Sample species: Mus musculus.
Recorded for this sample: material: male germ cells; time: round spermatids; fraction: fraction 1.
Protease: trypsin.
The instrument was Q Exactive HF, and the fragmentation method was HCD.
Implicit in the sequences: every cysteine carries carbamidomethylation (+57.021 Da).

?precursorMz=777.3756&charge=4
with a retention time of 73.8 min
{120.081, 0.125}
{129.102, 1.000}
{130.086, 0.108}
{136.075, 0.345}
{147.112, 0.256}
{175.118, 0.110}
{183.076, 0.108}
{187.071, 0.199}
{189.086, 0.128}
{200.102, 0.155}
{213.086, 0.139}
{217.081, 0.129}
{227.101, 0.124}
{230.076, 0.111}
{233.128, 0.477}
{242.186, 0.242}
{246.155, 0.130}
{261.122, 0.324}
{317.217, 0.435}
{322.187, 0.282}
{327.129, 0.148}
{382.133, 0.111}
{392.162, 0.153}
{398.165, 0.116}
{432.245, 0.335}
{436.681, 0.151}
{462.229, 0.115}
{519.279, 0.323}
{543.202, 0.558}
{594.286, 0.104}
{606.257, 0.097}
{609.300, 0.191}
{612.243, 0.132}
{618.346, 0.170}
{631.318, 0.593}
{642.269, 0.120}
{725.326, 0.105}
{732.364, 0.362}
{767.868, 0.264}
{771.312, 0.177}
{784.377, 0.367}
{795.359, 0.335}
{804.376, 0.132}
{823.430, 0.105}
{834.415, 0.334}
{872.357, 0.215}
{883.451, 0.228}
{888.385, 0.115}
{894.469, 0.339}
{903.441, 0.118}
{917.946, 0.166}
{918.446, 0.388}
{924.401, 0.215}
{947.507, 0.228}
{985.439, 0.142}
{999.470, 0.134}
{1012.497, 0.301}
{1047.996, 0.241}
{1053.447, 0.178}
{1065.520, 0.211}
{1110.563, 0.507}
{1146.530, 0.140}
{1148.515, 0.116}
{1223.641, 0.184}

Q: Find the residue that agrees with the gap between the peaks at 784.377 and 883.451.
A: The spacing of 99.074 matches valine (V), whose residue mass is 99.068.

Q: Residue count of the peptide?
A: Peptide length = 27 residues.

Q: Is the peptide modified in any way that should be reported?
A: Yes. Mods: deamidation on N24.

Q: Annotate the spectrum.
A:
- 147.112: y1
- 317.217: y3
- 432.245: y4
- 519.279: y5
- 618.346: y6
- 834.415: y8
- 947.507: y9
- 1110.563: y10
- 1223.641: y11
- 917.946: y16++
- 999.470: y17++
- 1047.996: y18++
- 242.186: b2
- 784.377: b7
- 883.451: b8
- 1012.497: b9
- 129.102: y1-H2O
- 130.086: y1-NH3
- 327.129: internal PDN
- 382.133: internal DEH
- 392.162: internal PYM
- 543.202: internal PDNTD
- 606.257: internal PYMVD
- 642.269: internal PDNTDV
- 136.075: imm. Y

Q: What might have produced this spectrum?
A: LKPDNTDVEPYMVDEHIYLSEVSN(deam)GLK (high)

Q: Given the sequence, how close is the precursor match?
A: The expected m/z is 777.3786, making the error -3.8 ppm.

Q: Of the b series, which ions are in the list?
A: b2, b7, b8 and b9.

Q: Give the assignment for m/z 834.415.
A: m/z 834.415 is y8: the last 8 residues (SEVSNGLK), charge 1+.

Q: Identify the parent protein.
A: Leucine-rich repeat-containing protein 34 (Lrrc34, Q9DAM1), residues 359 to 385.